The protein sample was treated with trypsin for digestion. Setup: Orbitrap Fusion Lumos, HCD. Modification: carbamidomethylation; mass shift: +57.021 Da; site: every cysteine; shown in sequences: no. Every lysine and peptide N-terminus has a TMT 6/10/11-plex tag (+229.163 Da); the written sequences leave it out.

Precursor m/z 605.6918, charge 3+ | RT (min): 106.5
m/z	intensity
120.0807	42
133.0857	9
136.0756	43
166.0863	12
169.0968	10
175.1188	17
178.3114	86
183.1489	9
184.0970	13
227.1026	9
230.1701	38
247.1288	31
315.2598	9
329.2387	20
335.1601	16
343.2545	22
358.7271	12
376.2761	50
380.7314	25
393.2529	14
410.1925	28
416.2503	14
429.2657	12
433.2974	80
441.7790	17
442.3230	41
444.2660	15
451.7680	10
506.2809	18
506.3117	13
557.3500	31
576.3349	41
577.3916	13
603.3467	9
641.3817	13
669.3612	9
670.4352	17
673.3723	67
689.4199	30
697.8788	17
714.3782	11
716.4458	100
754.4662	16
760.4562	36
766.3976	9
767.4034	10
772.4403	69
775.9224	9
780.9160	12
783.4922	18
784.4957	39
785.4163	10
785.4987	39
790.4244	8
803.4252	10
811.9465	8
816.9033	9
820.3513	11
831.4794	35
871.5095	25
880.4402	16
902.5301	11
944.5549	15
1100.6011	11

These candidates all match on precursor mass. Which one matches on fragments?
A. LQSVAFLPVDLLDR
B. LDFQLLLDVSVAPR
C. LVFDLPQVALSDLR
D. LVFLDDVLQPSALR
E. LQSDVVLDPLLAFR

Answer: E

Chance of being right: 0.99
Peak identities:
* 175.1188 = y(1)
* 506.3117 = y(4)
* 716.4458 = y(6)
* 358.7271 = y(6)++
* 831.4794 = y(7)
* 944.5549 = y(8)
* 343.2545 = b(1)
* 673.3723 = b(4)
* 772.4403 = b(5)
* 871.5095 = b(6)
* 315.2598 = a(1)
* 120.0807 = immonium F
* 230.1701 = whole tag